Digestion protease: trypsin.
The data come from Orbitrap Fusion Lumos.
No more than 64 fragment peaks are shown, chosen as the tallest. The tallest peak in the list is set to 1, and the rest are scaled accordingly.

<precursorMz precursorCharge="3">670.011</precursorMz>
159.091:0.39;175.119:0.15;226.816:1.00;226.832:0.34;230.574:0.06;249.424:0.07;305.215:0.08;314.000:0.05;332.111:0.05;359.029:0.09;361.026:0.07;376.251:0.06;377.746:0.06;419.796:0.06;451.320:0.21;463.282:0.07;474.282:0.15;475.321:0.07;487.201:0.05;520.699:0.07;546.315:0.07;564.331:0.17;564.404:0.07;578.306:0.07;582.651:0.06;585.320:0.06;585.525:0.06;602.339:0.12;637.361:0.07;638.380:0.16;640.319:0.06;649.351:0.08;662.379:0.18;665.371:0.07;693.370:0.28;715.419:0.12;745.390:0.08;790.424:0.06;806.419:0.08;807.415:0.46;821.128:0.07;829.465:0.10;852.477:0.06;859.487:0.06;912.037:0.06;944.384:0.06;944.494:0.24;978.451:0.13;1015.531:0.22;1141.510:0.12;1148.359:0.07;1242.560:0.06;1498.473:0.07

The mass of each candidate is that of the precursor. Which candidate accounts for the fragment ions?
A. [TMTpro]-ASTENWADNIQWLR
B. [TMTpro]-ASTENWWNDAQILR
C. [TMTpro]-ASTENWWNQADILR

Best fit: A

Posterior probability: 99%
Assignments:
175.119  y1
474.282  y3
602.339  y4
715.419  y5
829.465  y6
944.494  y7
1015.531  y8
376.251  b1
463.282  b2
564.331  b3
693.370  b4
807.415  b5
546.315  b3-H2O
159.091  imm. W
305.215  whole tag